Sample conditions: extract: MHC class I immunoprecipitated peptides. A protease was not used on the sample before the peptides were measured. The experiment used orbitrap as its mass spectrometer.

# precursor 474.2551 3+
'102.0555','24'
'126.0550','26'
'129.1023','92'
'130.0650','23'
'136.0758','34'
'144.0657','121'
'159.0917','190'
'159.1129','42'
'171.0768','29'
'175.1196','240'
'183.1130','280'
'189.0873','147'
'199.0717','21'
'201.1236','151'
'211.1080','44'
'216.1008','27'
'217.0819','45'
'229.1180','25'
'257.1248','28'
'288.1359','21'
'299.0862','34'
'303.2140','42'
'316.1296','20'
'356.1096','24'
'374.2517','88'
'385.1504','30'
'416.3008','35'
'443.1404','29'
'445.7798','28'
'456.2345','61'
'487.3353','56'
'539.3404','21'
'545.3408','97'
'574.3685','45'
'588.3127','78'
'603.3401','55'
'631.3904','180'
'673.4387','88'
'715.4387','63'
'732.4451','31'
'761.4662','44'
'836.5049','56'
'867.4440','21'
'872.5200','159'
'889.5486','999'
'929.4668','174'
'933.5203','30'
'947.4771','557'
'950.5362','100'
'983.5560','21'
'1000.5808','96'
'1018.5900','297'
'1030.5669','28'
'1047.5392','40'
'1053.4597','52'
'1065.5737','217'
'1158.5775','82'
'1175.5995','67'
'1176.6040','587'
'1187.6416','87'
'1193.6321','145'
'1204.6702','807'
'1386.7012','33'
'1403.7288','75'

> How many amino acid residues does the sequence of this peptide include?
The peptide has 11 residues.

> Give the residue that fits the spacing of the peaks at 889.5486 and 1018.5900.
A difference of 129.0414 is observed; it matches glutamate (E), residue mass 129.0426.

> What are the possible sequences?
DTWEPPRHVKR
ID confidence: 0.99
Other candidates: none found

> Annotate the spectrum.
[(889.5486, "y7"), (1204.6702, "y9"), (1018.5900, "y8"), (175.1196, "y1"), (159.0917, "imm. W"), (872.5200, "y7-17"), (189.0873, "a2"), (1000.5808, "y8-18"), (1187.6416, "y9-17"), (715.4387, "internal PPRHVK"), (217.0819, "b2"), (303.2140, "y2"), (385.1504, "b3-18"), (102.0555, "imm. E"), (199.0717, "b2-18"), (539.3404, "y4"), (288.1359, "internal TW"), (316.1296, "internal WE")]

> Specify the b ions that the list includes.
b2.

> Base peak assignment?
m/z 889.5486: y7, the last 7 residues (PPRHVKR), charge 1+.